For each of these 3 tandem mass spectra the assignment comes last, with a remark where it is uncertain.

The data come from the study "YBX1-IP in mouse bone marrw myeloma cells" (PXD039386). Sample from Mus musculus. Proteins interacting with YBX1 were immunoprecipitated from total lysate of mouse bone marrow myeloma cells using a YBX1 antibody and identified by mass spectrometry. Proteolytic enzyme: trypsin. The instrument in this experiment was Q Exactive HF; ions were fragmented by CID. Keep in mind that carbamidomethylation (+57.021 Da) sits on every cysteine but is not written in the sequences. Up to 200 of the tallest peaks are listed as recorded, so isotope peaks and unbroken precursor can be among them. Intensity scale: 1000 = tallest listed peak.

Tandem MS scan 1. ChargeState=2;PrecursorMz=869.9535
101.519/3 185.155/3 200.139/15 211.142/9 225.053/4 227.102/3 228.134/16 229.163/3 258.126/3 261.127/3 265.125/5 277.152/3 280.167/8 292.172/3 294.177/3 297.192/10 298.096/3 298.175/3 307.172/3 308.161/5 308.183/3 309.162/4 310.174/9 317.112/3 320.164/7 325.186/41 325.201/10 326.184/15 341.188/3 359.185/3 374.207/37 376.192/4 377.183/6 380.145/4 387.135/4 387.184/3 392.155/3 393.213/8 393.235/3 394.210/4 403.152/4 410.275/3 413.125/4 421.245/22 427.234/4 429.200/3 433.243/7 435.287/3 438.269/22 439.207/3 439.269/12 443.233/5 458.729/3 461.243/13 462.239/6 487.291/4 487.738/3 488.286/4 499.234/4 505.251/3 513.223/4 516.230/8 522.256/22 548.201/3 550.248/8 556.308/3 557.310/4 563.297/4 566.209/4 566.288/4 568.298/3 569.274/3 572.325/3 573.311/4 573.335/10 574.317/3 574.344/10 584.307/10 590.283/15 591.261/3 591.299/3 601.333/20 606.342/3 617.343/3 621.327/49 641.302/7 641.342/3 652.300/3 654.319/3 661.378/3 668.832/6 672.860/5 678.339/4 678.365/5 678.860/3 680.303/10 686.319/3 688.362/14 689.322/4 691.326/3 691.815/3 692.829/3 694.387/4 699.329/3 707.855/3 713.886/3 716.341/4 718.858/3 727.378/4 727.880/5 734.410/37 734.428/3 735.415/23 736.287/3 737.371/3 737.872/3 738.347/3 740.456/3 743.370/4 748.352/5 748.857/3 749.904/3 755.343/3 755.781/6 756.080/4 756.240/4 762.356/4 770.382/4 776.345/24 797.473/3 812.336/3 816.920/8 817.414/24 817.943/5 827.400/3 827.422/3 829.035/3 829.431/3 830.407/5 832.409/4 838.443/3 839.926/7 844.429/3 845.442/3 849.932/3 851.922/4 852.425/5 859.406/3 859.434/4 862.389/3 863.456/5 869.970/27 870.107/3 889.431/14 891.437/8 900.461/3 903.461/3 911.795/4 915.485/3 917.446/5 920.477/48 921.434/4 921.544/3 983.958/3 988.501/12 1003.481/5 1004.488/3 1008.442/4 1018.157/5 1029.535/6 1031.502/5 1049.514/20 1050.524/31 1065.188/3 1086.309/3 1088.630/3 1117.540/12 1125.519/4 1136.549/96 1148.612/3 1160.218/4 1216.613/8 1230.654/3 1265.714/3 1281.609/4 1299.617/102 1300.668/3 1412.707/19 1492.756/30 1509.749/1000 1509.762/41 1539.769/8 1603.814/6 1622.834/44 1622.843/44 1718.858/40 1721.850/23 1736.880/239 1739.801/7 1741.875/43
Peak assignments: none
Peptide: unassigned
Observed mass: 1737.892 Da

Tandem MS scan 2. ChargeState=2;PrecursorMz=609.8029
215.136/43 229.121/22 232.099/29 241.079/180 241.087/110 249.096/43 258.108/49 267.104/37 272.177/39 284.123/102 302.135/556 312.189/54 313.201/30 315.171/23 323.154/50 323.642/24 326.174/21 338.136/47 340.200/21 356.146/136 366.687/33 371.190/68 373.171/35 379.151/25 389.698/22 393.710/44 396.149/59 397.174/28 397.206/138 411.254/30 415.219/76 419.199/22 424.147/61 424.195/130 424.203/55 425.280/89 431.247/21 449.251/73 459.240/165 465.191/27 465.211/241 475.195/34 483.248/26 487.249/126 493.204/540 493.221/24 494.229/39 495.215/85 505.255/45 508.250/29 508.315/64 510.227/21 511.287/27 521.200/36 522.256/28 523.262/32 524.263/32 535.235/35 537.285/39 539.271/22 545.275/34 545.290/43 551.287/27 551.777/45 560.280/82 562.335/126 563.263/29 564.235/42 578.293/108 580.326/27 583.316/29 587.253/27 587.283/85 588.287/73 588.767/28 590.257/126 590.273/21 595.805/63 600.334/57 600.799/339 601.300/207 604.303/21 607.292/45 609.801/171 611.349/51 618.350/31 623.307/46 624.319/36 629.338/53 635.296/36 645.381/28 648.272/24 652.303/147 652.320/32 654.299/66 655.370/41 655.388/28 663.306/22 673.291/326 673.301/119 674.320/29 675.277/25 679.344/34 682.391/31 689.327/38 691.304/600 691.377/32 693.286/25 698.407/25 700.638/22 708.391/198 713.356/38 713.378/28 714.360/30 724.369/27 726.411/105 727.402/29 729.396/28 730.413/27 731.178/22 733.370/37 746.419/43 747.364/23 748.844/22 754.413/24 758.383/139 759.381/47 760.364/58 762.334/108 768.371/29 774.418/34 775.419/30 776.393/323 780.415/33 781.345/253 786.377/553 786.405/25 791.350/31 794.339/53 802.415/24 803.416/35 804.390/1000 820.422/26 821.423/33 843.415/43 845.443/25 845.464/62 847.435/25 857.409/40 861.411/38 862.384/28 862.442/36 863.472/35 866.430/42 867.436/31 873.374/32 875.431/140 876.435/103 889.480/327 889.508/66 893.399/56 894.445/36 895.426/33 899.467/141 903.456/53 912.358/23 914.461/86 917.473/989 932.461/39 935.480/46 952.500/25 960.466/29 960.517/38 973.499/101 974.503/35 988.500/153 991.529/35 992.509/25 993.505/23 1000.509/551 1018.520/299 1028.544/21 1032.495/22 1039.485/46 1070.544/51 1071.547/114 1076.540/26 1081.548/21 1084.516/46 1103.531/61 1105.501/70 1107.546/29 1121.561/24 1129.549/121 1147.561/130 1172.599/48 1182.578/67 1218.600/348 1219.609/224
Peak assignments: none
Peptide: unassigned
Observed mass: 1217.591 Da

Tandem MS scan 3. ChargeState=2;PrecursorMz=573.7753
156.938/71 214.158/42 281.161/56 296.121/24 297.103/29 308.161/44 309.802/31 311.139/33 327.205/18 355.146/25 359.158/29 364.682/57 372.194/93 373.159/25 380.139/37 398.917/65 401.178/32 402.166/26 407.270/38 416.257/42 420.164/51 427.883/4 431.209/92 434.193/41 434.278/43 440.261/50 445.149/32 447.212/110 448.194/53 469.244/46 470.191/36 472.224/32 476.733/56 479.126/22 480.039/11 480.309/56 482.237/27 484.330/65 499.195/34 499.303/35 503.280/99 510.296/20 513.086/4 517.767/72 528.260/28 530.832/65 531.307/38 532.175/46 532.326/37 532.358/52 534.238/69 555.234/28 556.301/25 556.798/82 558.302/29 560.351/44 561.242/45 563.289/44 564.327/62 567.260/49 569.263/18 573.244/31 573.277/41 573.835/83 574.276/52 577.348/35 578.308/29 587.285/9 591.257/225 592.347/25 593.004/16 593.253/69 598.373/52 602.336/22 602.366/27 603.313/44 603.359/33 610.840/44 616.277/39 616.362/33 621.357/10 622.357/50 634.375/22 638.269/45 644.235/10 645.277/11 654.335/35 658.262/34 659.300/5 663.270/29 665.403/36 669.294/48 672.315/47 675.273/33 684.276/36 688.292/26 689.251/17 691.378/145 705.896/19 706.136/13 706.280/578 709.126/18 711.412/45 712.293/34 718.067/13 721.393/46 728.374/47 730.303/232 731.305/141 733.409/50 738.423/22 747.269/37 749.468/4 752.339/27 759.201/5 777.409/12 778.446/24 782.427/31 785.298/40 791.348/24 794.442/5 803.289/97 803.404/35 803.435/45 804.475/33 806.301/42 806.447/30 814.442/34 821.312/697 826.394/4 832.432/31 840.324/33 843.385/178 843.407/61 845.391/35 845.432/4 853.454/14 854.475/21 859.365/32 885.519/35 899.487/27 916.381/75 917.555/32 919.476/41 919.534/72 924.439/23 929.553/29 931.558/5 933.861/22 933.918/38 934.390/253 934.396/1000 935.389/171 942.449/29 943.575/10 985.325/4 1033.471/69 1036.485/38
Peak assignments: none
Peptide: none found
Observed mass: 1145.536 Da